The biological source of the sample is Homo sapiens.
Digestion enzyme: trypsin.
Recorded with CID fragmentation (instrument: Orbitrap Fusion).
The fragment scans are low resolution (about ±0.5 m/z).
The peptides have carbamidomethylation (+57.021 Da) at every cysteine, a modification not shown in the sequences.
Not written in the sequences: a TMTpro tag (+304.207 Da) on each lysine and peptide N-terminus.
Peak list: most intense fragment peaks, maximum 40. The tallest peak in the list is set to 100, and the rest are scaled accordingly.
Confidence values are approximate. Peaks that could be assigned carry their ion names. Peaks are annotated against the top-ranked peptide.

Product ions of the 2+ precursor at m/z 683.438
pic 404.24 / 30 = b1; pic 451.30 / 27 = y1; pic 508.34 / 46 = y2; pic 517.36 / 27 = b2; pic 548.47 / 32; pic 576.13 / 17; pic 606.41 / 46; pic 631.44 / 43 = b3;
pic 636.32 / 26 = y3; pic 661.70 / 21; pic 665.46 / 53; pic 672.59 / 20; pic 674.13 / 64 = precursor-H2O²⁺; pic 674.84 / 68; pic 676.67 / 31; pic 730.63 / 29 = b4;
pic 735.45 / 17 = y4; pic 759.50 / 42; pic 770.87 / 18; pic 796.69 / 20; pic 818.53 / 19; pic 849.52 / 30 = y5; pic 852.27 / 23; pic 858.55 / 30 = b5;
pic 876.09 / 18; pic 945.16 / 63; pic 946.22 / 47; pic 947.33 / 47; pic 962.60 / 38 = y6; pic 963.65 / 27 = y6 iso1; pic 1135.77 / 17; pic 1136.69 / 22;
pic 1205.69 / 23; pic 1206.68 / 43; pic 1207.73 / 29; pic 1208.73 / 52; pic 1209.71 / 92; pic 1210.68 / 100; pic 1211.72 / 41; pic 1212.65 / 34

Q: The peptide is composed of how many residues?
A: It has 7 residues.

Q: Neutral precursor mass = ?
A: The calculation (m/z − 1.00728) × 2 returns 1364.861 Da.

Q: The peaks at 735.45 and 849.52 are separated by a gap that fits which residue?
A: The two peaks differ by 114.07; this matches asparagine (N), residue mass 114.04.

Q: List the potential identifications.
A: VLNVQGK (almost certain, 99%)

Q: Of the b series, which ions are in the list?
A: b1, b2, b3, b4 and b5.

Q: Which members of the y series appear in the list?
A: y1, y2, y3, y4, y5 and y6.